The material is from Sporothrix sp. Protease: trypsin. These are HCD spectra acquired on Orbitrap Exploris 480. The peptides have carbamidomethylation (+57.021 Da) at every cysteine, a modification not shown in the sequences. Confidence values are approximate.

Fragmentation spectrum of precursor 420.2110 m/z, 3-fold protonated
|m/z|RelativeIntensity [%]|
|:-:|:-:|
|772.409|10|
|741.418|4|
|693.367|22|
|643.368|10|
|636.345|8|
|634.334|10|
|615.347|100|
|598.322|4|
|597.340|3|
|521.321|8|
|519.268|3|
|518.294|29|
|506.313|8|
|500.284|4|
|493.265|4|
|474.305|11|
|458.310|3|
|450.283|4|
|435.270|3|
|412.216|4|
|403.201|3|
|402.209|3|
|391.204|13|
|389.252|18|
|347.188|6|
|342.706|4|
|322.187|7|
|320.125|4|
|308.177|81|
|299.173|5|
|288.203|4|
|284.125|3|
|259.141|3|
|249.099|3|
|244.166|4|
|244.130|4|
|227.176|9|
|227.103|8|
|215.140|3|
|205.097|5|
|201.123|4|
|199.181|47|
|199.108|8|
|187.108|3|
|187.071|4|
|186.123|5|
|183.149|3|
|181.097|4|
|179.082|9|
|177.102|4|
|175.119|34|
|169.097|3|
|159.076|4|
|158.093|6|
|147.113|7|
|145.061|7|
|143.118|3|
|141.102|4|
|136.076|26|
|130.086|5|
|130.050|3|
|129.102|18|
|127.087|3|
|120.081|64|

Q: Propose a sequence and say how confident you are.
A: SGENVEHAFLR (almost certain)

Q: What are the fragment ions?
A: 120.081 = Imm-F, 145.061 = b2, 158.093 = y1-NH3, 175.119 = y1, 288.203 = y2, 322.187 = y5++, 435.270 = y3, 493.265 = y8++, 506.313 = y4, 643.368 = y5, 772.409 = y6